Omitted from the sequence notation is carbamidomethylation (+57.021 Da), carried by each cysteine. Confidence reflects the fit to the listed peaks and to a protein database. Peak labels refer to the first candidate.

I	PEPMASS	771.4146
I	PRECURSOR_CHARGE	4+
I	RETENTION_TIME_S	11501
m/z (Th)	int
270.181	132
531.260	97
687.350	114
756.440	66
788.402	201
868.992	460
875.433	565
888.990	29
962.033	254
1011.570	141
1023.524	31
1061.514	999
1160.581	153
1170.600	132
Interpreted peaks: y_5 687.350, y_6 788.402, y_7 875.433, y_8 1061.514, y_8++ 531.260, y_9 1160.581, b_3 270.181, b_15++ 756.440, b_17++ 868.992, b_18++ 962.033, b_19++ 1011.570
What it could be:
  VGLVGLHIVHKTEGAPQWVWSTFEHVR | 90%
Molecular formula: C144H216N40O36 | Precursor error: -0.3 ppm | Intensity explained: 94% | From protein: Cytochrome C (PP_1659, Q88MB5) | Protein's organism: Pseudomonas putida | Residues the ladder does not order: V1-L3, V4-A15, P16-Q17, F23-R27

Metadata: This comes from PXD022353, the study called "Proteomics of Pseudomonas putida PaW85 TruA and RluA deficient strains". Sample species: Pseudomonas putida KT2440. Sample details: strain: PaW85 (KT2440 isogenic); material: whole cells; genotype: rluA deletion; medium: M9 glucose + casamino acids; time: mid-log phase. Proteolysis was carried out with trypsin. The instrument was LTQ Orbitrap XL.